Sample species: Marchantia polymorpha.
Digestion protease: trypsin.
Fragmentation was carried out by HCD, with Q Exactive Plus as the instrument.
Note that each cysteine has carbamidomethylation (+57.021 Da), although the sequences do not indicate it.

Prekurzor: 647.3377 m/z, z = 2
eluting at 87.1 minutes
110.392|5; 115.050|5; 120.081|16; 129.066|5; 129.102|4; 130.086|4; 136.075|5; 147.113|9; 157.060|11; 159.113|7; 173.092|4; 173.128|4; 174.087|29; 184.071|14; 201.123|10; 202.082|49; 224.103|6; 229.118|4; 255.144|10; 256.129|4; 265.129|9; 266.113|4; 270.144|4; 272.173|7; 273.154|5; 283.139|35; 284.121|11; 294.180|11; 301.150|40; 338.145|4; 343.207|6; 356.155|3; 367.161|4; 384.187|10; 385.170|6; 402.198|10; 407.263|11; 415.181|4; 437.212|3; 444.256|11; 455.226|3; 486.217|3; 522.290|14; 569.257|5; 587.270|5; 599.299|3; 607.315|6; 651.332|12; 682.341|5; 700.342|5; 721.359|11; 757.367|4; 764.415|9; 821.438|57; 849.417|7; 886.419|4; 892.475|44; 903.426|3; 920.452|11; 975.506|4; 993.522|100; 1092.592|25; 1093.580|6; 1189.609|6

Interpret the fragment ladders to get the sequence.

Taking the precursor at m/z 647.3377 with its charge of 2+, we get a neutral mass of 1292.661 Da.

We read the y series from the C-terminus, starting from water plus a proton (19.018):
y1 147.113: +128.095 = K
y2 294.180: +147.067 = F
y3 407.263: +113.083 = L/I
y4 522.290: +115.027 = D
y5 651.332: +129.042 = E
y6 764.415: +113.083 = L/I
y7 821.438: +57.023 = G
y8 892.475: +71.037 = A
y9 993.522: +101.047 = T
y10 1092.592: +99.070 = V
From the end of the y ladder to the whole peptide (MH+): 201.08 = tentatively N + S, order unknown

Reading from the N-terminal end, the b series starts at a proton (1.007):
b2 202.082: +201.075 = tentatively N + S, order unknown
b3 301.150: +99.068 = V
b4 402.198: +101.048 = T

These singly charged ions give only part of the sequence: (201.075 Da)VTAGLEDLFK. L stands for leucine or isoleucine, which have the same mass.

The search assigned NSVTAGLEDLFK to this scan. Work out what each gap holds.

NS weighs 201.075, for the gap of 201.075.
Whole peptide: calculated 1292.661 Da, measured 1292.661.

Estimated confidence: 99%
Explained peaks: 147.113 is y1 +K, 294.180 is y2 +F, 407.263 is y3 +L, 522.290 is y4 +D, 651.332 is y5 +E, 764.415 is y6 +L, 821.438 is y7 +G, 892.475 is y8 +A, 993.522 is y9 +T, 1092.592 is y10 +V, 202.082 is b2 +NS, 301.150 is b3 +V, 402.198 is b4 +T, 129.102 is y1-H2O, 130.086 is y1-NH3, 975.506 is y9-H2O, 184.071 is b2-H2O, 283.139 is b3-H2O, 284.121 is b3-NH3, 384.187 is b4-H2O, 385.170 is b4-NH3, 455.226 is b5-H2O, 174.087 is a2, 273.154 is a3, 129.066 is int(AG), 173.092 is int(TA), 173.128 is int(VT-CO), 201.123 is int(VT), 229.118 is int(DL), 415.181 is int(GLED), 120.081 is immonium F